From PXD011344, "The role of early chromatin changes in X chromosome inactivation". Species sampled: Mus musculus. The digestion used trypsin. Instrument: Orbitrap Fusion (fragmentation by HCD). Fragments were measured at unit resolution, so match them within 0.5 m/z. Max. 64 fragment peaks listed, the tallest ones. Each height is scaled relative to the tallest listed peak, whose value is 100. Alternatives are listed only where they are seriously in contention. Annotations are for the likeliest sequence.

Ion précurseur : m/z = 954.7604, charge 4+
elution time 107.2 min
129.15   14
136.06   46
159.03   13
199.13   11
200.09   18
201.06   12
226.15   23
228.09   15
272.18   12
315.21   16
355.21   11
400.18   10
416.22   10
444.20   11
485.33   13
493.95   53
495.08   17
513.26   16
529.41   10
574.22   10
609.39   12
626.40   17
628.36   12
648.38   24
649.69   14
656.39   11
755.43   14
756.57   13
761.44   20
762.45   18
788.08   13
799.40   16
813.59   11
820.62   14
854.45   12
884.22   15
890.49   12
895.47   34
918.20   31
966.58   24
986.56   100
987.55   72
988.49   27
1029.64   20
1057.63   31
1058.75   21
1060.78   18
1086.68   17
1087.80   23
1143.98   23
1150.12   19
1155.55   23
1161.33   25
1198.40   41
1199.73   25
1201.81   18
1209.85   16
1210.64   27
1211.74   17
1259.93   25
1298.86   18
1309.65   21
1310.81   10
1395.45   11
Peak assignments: 648.38 (y6); 761.44 (y7); 986.56 (y9); 493.95 (y9++); 1057.63 (y10); 529.41 (y10++); 1259.93 (y23++); 272.18 (b3); 400.18 (b4); 513.26 (b5); 626.40 (b6); 1029.64 (b10); 1086.68 (b11); 1199.73 (b12); 1198.40 (b23++); 609.39 (b6-NH3); 755.43 (b7-H2O); 813.59 (b8-NH3); 485.33 (a5); 1298.86 (b13 or b25++); 136.06 (immonium Y); 987.55 (y9 M+1); 1058.75 (y10 M+1)
ID: TAVQLLFGQAGLVVVDTAQIENKEAYAPQISLEGSR [0.90]
Molecular formula: C169H275N45O55; Precursor mass error: +0.5 ppm; Explained intensity: 47%; Bonds covered: 13 of 35; Precursor neutral mass: 3815.012 Da